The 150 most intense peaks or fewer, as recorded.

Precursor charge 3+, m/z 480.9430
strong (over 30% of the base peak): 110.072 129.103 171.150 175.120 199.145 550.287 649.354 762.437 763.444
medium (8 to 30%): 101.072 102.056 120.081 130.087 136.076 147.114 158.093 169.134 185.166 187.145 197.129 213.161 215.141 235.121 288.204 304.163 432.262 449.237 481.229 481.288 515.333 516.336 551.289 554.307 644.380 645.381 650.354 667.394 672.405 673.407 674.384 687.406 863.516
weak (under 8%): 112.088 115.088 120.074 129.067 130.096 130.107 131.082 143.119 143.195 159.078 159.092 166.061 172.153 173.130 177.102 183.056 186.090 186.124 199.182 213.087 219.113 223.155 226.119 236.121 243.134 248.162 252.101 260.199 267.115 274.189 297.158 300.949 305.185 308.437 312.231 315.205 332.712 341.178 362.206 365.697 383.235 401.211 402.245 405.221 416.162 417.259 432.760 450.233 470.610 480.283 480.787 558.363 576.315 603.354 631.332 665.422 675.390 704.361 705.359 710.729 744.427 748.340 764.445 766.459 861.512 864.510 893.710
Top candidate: (-17.03)-QGRRVVLVTSGGTK (90%)
Modifications: cyclisation to pyroglutamate on the N-terminus; Formula: C61H109N21O19; Precursor error: -9.5 ppm; Matched intensity: 36%; Species: Homo sapiens; Neutral mass: 1439.807 Da; Order not fixed by the main ion series: Q1-V5
Ions assigned: y8 (762.437); y1-18 (129.103); y6 (550.287); y7 (649.354); y8 M+1 (763.444); y1 (147.114); y1-17 (130.087); imm Q (101.072); y5 (449.237); y6 M+1 (551.289); y7 M+1 (650.354); y8-18 (744.427); y4 (362.206); y8 M+2 (764.445); internal-VVL (312.231); y1-18 M+1 (130.107); y9 (861.512); y3 (305.185); y2 (248.162); imm R-17 (112.088)

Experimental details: Organism: Homo sapiens. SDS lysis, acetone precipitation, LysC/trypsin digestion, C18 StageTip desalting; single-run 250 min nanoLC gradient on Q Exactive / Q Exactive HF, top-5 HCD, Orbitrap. Sample conditions: material: cell line; strain: IOSE397. Fragmentation by HCD.